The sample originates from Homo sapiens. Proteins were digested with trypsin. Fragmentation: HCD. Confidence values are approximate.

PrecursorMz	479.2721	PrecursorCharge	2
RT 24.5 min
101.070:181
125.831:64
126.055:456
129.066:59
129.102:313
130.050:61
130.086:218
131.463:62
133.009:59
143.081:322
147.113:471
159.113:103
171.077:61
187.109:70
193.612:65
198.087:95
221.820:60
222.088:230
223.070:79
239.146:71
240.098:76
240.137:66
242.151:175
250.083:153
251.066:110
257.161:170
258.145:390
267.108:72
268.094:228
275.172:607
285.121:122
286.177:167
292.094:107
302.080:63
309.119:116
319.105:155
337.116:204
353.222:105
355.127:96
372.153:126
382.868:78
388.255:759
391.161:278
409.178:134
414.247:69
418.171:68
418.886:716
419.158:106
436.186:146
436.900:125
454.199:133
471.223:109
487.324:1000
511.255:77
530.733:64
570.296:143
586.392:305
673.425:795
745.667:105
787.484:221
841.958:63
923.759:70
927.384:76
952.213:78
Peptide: [Acetyl]-QNSVVLQK
Match probability: 99%
Chemical formula: C41H72N12O14
Mass error: +0.6 ppm
Bond coverage: 7 of 7
Protein: Collagen alpha-1(XII) chain (COL12A1, Q99715)
Location: 1805-1812
Taxon: Homo sapiens
Matched peaks: 101.070 Imm-Q; 129.102 y1-H2O; 130.086 y1-NH3; 143.081 a1; 147.113 y1; 159.113 internal-SV-CO; 171.077 b1; 187.109 internal-SV; 242.151 internal-LQ; 257.161 y2-H2O; 258.145 y2-NH3; 267.108 b2-H2O; 268.094 b2-NH3; 275.172 y2; 285.121 b2; 286.177 internal-SVV; 355.127 b3-NH3; 372.153 b3; 388.255 y3; 454.199 b4-NH3; 471.223 b4; 487.324 y4; 570.296 b5; 586.392 y5; 673.425 y6